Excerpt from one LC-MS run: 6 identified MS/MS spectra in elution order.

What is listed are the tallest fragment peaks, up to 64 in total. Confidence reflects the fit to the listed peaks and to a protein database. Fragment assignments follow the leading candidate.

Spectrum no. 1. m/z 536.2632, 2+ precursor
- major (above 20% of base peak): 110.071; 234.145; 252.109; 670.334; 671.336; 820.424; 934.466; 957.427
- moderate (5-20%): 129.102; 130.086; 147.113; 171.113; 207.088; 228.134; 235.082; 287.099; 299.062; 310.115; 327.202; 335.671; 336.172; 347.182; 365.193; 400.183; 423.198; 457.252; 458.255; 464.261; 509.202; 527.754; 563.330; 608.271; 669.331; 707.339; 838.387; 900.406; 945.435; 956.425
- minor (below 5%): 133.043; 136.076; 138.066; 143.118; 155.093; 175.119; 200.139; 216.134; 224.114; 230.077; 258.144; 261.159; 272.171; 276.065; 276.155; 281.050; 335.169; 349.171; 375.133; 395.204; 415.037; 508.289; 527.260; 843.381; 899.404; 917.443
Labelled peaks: y1 = 147.113, y2 = 234.145, y3 = 349.171, y4 = 509.202, y5 = 608.271, y6 = 707.339, y7 = 820.424, y8 = 934.466, b2 = 252.109, b3 = 365.193, b4 = 464.261, b5 = 563.330, b7 = 838.387, y1-18 = 129.102, y1-17 = 130.086, y2-18 = 216.134, y8-17 = 917.443, b2-17 = 235.082, b3-18 = 347.182, a2 = 224.114, precursor-18(2+) = 527.260, precursor-17(2+) = 527.754, int. C(cam)D = 276.065, int. NIV = 327.202, int. VC(cam)D = 375.133, immonium H = 110.071, immonium C(cam) = 133.043
ID: HNIVVC(cam)DSK
Probability: 0.90
Mods: carbamidomethylation on C6
Elemental formula: C44H74N14O15S
Order taken from the database: none
Probably mixed in: LGGGDPDANPR, 2+, precursor 534.76. Ions: b2 = 171.113, y1 = 175.119, b3 = 228.134, y2 = 272.171, b5 = 400.183, y4 = 457.252, y6 = 669.331

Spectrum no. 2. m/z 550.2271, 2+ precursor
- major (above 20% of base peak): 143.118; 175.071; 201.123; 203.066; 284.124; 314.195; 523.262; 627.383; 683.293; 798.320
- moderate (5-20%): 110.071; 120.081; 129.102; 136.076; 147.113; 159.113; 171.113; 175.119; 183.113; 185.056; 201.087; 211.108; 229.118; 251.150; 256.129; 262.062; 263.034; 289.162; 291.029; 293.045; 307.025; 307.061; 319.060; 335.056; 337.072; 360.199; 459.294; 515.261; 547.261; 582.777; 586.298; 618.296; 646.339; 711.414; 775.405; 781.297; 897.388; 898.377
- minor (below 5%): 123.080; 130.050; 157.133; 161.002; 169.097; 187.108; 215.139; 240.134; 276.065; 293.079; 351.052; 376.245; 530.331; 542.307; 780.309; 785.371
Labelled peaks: y1 = 175.119, y2 = 289.162, y3 = 360.199, y4 = 523.262, y5 = 683.293, y6 = 798.320, y7 = 897.388, b2 = 203.066, y6-18 = 780.309, y6-17 = 781.297, b2-18 = 185.056, b3-18 = 284.124, a2 = 175.071, int. SV-28 = 159.113, int. SV-18 = 169.097, int. SV = 187.108, int. DC(cam) = 276.065, immonium Y = 136.076
ID: DSVDC(cam)YANR
Probability: 0.99
Mods: carbamidomethylation on C5
Elemental formula: C43H66N14O18S
Order taken from the database: D1-S2

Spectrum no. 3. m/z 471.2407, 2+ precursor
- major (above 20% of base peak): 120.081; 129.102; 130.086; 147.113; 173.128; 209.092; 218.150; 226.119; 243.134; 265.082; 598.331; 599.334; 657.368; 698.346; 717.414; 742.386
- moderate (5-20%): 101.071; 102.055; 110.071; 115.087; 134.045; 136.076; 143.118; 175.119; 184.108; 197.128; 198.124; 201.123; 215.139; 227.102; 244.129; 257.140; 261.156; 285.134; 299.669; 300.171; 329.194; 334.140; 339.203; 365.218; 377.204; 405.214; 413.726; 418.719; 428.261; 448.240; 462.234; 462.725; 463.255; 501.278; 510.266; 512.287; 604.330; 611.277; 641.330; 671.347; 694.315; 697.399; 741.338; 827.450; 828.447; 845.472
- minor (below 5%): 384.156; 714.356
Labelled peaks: y1 = 147.113, y2 = 218.150, y3 = 365.218, y4 = 512.287, y5 = 641.330, y6 = 698.346, y7(2+) = 413.726, b2 = 244.129, y1-18 = 129.102, y1-17 = 130.086, y2-17 = 201.123, y7-17(2+) = 405.214, b2-18 = 226.119, b2-17 = 227.102, precursor-18(2+) = 462.234, precursor-17(2+) = 462.725, int. GEF = 334.140, immonium E = 102.055, immonium F = 120.081
ID: DKGEFFAK
Probability: 0.99
Mods: none
Elemental formula: C44H64N10O13
Order taken from the database: none

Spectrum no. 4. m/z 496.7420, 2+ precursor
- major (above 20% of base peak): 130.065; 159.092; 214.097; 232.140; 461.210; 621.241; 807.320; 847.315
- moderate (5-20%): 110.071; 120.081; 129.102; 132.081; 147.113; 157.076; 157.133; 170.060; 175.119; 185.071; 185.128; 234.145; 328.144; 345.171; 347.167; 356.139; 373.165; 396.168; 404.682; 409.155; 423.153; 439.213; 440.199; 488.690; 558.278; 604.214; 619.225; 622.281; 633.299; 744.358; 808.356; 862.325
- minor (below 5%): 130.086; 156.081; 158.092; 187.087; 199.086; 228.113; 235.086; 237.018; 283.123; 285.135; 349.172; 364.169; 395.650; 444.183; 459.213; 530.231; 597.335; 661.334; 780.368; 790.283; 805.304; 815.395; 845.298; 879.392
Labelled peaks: y1 = 175.119, y3 = 459.213, y4 = 622.281, y5 = 808.356, y5(2+) = 404.682, y6 = 879.392, y6(2+) = 440.199, b2 = 185.128, y1-17 = 158.092, y4-64 = 558.278, y5-64 = 744.358, y5-17(2+) = 396.168, y6-64 = 815.395, a2 = 157.133, immonium H = 110.071, immonium W = 159.092
ID: LAWYM(ox)HR
Probability: 0.98
Mods: oxidation on M5
Elemental formula: C46H65N13O10S
Order taken from the database: M5-H6

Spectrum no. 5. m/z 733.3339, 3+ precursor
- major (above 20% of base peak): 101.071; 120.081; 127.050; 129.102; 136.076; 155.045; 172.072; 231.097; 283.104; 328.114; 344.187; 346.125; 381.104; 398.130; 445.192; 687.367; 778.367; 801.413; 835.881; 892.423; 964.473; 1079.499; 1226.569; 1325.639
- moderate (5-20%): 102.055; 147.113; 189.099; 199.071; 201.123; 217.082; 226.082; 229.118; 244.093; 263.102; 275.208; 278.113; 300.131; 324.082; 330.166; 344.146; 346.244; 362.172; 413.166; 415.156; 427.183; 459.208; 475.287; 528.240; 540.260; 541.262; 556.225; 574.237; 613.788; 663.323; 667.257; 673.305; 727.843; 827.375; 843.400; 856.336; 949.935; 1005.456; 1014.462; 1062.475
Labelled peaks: y1 = 147.113, y2 = 275.208, y3 = 346.244, y4 = 475.287, y6 = 687.367, y6(2+) = 344.187, y7 = 801.413, y8 = 964.473, y9 = 1079.499, y10 = 1226.569, y10(2+) = 613.788, y11 = 1325.639, y11(2+) = 663.323, y12(2+) = 727.843, y13(2+) = 778.367, y14(2+) = 835.881, y15(2+) = 892.423, y16(2+) = 949.935, b2 = 172.072, b3 = 300.131, b4 = 415.156, b5 = 528.240, y1-18 = 129.102, y9-17 = 1062.475, y14-17(2+) = 827.375, y17-17(2+) = 1005.456, b2-17 = 155.045, b3-17 = 283.104, b4-17 = 398.130, b8-17 = 856.336, int. DT-18 = 199.071, int. DL-28 = 201.123, int. DT = 217.082, int. DL = 229.118, int. TE = 231.097, int. QD = 244.093, int. FD = 263.102, int. YN = 278.113, int. DTE-18 = 328.114, int. LDT = 330.166, int. DLD = 344.146, int. DTE = 346.125, int. VFD = 362.172, int. PDEA = 413.166, int. DLDT = 445.192, int. LDTE = 459.208, int. PDEAK = 541.262, immonium Q = 101.071, immonium E = 102.055, immonium F = 120.081, immonium Y = 136.076
ID: GNQDLDTEVFDYNPDEAKK
Probability: 0.99
Mods: none
Elemental formula: C94H140N24O37
Order taken from the database: G1-N2, P14-D15

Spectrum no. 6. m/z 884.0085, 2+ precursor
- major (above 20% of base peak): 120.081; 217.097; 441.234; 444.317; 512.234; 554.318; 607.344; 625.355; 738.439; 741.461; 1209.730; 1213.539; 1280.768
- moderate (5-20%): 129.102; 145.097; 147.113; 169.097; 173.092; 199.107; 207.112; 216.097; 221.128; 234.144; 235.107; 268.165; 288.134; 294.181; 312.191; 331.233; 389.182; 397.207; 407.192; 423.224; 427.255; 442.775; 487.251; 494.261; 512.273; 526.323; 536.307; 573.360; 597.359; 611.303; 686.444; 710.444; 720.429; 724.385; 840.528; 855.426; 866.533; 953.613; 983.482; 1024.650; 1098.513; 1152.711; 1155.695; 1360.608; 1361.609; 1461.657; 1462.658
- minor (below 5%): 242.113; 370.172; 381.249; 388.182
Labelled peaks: y7 = 741.461, y8 = 840.528, y9 = 953.613, y10 = 1024.650, y11 = 1152.711, y12 = 1209.730, y13 = 1280.768, b2 = 173.092, b4 = 388.182, b5 = 487.251, y15-18(2+) = 738.439, b4-18 = 370.172, a2 = 145.097, int. ALVP = 381.249
ID: TATNVAGQALVPVLVSAR
Probability: 0.99
Mods: none
Elemental formula: C77H135N23O24
Order taken from the database: T1-A2, T3-N4, P12-R18
Probably mixed in: FSATFDDQMLVDYSK, 2+, precursor 883.90. Ions: y1 = 147.113, y2 = 234.144, b2 = 235.107, y3 = 397.207, b4 = 407.192, y4 = 512.234, y5 = 611.303, y6 = 724.385, y7 = 855.426, y8 = 983.482, y9 = 1098.513, y10 = 1213.539, y11 = 1360.608, y12 = 1461.657

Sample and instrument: The digestion used trypsin. These are HCD spectra acquired on Orbitrap Exploris 480.